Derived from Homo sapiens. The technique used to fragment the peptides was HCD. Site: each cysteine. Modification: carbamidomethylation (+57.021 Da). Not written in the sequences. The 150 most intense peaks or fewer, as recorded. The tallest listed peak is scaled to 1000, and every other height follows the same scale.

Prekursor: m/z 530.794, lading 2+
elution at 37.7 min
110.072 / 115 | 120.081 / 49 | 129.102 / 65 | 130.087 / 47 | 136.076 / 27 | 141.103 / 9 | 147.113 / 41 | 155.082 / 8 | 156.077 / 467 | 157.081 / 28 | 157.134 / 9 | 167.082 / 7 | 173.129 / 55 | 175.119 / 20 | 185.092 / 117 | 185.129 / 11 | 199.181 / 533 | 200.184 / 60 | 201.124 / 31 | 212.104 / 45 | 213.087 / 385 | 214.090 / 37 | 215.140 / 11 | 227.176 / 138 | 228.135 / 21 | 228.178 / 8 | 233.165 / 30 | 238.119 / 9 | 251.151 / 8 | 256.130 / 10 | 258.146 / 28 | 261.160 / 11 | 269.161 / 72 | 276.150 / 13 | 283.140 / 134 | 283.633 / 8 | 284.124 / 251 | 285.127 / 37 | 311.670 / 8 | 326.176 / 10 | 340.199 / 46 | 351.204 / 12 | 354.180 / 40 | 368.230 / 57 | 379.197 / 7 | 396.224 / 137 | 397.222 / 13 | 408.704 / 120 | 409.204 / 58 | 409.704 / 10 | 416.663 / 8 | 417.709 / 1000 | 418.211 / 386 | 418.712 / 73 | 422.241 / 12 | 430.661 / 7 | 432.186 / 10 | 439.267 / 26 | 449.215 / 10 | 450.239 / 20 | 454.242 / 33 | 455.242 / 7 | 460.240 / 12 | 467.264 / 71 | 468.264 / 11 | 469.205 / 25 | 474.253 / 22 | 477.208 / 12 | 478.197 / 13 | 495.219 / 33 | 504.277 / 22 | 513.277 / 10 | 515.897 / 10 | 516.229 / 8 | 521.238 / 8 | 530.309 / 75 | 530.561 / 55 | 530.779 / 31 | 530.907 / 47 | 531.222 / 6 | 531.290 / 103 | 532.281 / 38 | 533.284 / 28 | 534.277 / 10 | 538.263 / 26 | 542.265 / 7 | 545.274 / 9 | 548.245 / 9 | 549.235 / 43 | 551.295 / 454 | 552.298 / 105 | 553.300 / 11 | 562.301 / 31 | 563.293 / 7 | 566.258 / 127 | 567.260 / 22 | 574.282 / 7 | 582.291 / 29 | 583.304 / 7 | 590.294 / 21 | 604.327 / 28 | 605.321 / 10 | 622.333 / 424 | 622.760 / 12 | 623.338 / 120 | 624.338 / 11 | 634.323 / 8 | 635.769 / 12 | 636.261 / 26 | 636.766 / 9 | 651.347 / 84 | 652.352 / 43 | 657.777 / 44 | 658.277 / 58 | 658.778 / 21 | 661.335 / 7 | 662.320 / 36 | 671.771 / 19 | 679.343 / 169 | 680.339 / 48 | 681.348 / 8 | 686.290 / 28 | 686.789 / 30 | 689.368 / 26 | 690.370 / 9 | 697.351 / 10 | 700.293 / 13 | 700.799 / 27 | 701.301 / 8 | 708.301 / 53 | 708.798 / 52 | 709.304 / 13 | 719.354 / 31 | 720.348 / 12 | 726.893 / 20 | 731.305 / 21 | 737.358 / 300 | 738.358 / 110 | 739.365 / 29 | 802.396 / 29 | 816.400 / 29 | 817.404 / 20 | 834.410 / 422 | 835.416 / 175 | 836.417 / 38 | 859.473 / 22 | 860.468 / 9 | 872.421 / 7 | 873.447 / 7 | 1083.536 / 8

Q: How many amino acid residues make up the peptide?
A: The peptide has 10 residues.

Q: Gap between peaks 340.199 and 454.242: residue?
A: Gap of 114.043 observed, consistent with residue mass 114.043 for asparagine (N).

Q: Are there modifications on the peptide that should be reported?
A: No, none to report.

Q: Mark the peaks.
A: 110.072 H immonium; 156.077 y1; 157.081 y1 13C; 157.134 int AL-CO; 185.092 int PD-CO; 185.129 int AL; 199.181 a2; 200.184 a2 13C; 212.104 int PN; 213.087 int PD; 214.090 int PD 13C; 227.176 b2; 228.178 b2 13C; 251.151 y2-H2O; 269.161 y2; 276.150 y5^2; 283.140 int APN; 284.124 int PDA; 285.127 int PDA 13C; 311.670 y6^2; 340.199 y3; 354.180 int APNA; 396.224 int PNAL; 408.704 y8-H2O^2; 409.204 y8-H2O^2 13C; 409.704 y8-H2O^2 13C2; 417.709 y8^2; 418.211 y8^2 13C; 418.712 y8^2 13C2; 454.242 y4; 455.242 y4 13C; 474.253 y9^2; 495.219 int PDAPN; 551.295 y5; 552.298 y5 13C; 553.300 y5 13C2; 566.258 int PDAPNA; 567.260 int PDAPNA 13C; 622.333 y6; 623.338 y6 13C; 624.338 y6 13C2; 719.354 y7-H2O; 737.358 y7; 738.358 y7 13C; 739.365 y7 13C2; 816.400 y8-H2O; 817.404 y8-H2O 13C; 834.410 y8; 835.416 y8 13C; 836.417 y8 13C2

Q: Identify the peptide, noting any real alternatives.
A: {"LLPDAPNALH": "high, 99%"}

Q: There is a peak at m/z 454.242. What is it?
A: At m/z 454.242: y4, corresponding to the last 4 residues (NALH), charge 1+.